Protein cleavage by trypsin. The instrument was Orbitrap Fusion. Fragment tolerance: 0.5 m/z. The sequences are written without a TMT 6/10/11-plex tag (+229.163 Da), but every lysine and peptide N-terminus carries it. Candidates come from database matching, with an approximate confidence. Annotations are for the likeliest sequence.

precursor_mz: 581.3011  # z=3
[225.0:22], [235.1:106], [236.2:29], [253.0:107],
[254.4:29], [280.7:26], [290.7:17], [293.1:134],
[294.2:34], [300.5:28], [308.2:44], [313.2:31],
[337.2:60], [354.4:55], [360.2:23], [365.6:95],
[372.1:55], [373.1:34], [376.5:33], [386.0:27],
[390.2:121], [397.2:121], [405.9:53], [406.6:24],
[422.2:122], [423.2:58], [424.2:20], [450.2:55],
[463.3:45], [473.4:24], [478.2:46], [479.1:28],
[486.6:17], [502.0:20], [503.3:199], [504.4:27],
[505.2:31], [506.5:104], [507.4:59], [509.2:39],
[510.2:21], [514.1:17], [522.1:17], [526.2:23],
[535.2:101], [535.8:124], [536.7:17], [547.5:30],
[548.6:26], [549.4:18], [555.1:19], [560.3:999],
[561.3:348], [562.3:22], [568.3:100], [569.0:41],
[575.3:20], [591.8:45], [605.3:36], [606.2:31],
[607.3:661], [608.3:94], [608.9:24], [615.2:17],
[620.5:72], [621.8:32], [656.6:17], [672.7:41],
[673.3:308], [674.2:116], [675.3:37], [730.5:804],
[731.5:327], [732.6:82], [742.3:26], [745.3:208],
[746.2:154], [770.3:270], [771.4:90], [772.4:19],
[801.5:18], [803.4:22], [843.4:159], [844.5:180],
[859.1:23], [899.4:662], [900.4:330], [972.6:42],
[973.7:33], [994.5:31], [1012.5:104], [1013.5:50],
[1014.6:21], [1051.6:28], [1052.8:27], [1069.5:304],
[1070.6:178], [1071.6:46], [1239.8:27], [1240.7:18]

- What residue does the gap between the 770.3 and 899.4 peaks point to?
  Subtraction gives 129.1, which matches the residue mass of glutamate (E) (129.0).

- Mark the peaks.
  253.0,y2
390.2,y3
503.3,y4
560.3,y5
337.2,y6^2
730.5,y7
365.6,y7^2
843.4,y8
422.2,y8^2
972.6,y9
568.3,y10^2
397.2,b1
607.3,b3
770.3,b4
899.4,b5
1012.5,b6
1069.5,b7
535.2,b7^2
591.8,b8^2
1239.8,b9
745.3,b11^2
235.1,y2-H2O
801.5,b5-H3PO4
994.5,b6-H2O
673.3,y6 or y12^2
504.4,y4 isotope
561.3,y5 isotope
608.3,b3 isotope
731.5,y7 isotope
771.4,b4 isotope
900.4,b5 isotope
973.7,y9 isotope
1013.5,b6 isotope
1070.6,b7 isotope
1240.7,b9 isotope

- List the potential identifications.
  S(ph)PIYELGLGLHPH - almost certain

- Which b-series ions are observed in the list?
  b1, b3, b4, b5, b6, b7, b8, b9 and b11.

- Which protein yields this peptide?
  Heat shock protein 26 (Hsp26, P02517), residues 18 to 30.